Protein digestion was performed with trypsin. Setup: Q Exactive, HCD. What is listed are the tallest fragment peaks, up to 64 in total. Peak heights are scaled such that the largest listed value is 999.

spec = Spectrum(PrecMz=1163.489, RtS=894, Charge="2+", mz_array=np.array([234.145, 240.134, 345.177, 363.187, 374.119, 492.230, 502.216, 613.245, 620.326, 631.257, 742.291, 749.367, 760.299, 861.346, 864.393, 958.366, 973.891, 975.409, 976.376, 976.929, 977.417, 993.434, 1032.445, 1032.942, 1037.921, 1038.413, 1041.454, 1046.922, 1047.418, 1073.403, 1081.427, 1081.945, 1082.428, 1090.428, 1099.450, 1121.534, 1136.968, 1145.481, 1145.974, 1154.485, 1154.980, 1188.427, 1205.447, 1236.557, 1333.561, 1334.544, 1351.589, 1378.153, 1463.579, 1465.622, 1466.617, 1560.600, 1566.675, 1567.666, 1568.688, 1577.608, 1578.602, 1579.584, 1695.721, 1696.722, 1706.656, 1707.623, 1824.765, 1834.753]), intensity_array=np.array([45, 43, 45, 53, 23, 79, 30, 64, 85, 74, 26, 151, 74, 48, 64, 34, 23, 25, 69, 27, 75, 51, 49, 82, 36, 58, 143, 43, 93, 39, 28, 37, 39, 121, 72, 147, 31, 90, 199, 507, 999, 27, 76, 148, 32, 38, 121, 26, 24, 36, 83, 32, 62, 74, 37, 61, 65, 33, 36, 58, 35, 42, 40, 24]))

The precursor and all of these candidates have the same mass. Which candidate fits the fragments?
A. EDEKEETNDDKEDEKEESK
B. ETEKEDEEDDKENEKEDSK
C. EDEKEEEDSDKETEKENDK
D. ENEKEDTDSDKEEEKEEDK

Choice A (EDEKEETNDDKEDEKEESK).

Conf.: 99%
Ions assigned: 234.145 is y2+, 345.177 is y3-H2O+, 363.187 is y3+, 374.119 is b3+, 492.230 is y4+, 502.216 is b4+, 613.245 is b5-H2O+, 620.326 is y5+, 631.257 is b5+, 742.291 is b6-H2O+, 749.367 is y6+, 760.299 is b6+, 861.346 is b7+, 864.393 is y7+, 958.366 is b8-NH3+, 973.891 is b16-NH3++, 976.929 is y16++, 993.434 is y8+, 1032.445 is y17-H2O++, 1032.942 is y17-NH3++, 1037.921 is b17-H2O++, 1038.413 is b17-NH3++, 1041.454 is y17++, 1046.922 is b17++, 1047.418 is b17++ 13C, 1073.403 is b9-NH3+, 1081.427 is b18-H2O++, 1090.428 is b9+, 1121.534 is y9+, 1154.485 is precursor-H2O++, 1154.980 is precursor-NH3++, 1188.427 is b10-NH3+, 1205.447 is b10+, 1236.557 is y10+, 1334.544 is y11-NH3+, 1351.589 is y11+, 1465.622 is y12+, 1560.600 is b13-NH3+, 1566.675 is y13+, 1567.666 is y13+ 13C, 1577.608 is b13+, 1578.602 is b13+ 13C, 1695.721 is y14+, 1696.722 is y14+ 13C, 1706.656 is b14+, 1824.765 is y15+, 1834.753 is b15+